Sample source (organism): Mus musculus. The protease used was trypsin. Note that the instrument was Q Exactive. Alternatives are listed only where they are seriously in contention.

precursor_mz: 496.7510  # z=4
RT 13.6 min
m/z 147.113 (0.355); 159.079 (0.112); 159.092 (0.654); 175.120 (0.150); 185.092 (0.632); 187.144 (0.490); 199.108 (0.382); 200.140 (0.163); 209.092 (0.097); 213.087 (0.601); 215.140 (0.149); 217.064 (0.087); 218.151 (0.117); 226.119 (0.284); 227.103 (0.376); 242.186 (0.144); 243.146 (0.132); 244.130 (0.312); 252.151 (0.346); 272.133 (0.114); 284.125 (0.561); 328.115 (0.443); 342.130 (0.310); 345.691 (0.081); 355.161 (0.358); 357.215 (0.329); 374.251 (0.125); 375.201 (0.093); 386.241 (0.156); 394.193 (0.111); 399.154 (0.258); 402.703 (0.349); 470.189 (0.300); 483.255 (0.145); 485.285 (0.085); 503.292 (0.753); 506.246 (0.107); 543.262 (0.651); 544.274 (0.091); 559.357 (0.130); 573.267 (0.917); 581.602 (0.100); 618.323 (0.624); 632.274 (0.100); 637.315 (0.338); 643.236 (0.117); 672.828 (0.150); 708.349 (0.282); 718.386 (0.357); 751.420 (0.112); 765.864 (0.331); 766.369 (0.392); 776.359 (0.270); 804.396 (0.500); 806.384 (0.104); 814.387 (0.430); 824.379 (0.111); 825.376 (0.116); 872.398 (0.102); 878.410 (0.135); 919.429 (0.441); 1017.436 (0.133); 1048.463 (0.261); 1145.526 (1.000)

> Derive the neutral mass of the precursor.
Computed: 1982.975 Da. Method: (m/z − 1.00728) × 4.

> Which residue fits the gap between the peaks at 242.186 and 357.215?
Difference 115.029, in line with aspartate (D) (residue mass 115.027).

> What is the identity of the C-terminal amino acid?
Lysine, K.

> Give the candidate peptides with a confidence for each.
IKDPDAAKPEDWDERAK
Chance of being right: 0.99

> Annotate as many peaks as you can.
y1 (147.11); immonium W (159.09); int DP-CO (185.09); int PE-CO (199.11); y2-H2O (200.14); int PE-H2O (209.09); int DP (213.09); y2 (218.15); int PE (227.10); b2 (242.19); y4-H2O++ (243.15); int KD (244.13); y4++ (252.15); int PDA (284.13); int DPD (328.12); int PED (342.13); int PDAA (355.16); b3 (357.22); y3 (374.25); b11+++ (394.19); int DPDA (399.15); y6++ (402.70); int PDAAK (483.26); y4-H2O (485.29); y4 (503.29); y14+++ (543.26); y9++ (573.27); y15+++ (581.60); y5 (618.32); y10++ (637.32); int PEDWD (643.24); y11++ (672.83); y12++ (708.35); y13++ (765.86); y13++ isotope (766.37); y6 (804.40); y14++ (814.39); y7 (919.43); y8 (1048.46); y9 (1145.53)